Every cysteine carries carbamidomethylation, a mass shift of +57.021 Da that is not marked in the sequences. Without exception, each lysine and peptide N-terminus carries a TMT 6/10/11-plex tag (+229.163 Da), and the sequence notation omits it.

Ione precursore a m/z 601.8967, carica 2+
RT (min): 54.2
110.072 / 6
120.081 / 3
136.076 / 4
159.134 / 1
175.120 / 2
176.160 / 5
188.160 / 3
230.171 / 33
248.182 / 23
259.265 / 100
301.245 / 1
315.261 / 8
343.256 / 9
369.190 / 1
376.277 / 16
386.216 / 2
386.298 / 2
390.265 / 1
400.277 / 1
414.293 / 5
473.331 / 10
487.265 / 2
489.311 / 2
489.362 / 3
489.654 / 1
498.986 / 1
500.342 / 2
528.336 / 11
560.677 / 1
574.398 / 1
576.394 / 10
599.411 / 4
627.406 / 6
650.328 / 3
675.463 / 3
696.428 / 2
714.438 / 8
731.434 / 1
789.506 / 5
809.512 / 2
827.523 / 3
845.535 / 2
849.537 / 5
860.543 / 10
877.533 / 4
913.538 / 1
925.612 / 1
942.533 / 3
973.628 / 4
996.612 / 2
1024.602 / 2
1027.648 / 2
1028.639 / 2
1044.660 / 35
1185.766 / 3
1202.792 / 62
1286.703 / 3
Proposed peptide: LANVSIK [almost certain, 99%]
Elemental formula: C49[13C]8H101N11[15N]2O14
Matched intensity: 45%
Bonds covered: 6 of 6
From protein: Multidrug-efflux transporter 1 regulator (bmrR, P39075)
Residues: 14-20
Stretches of unproven order: none
Assignments:
376.28,y1 +K
489.36,y2 +I
576.39,y3 +S
675.46,y4 +V
789.51,y5 +N
860.54,y6 +A
343.26,b1 +L
414.29,b2 +A
528.34,b3 +N
627.41,b4 +V
714.44,b5 +S
827.52,b6 +I
696.43,b5-H2O
809.51,b6-H2O
315.26,a1
386.30,a2
500.34,a3
599.41,a4
1202.79,parent
230.17,whole tag

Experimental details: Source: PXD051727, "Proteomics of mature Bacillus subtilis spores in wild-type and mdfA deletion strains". Species of origin: Bacillus subtilis PY79. The sample: strain: PY79; material: mature spores; extract: high pH reversed-phase peptide fraction; fraction: 7. The peptides come from proteins digested with trypsin. Instrument used: Orbitrap Fusion.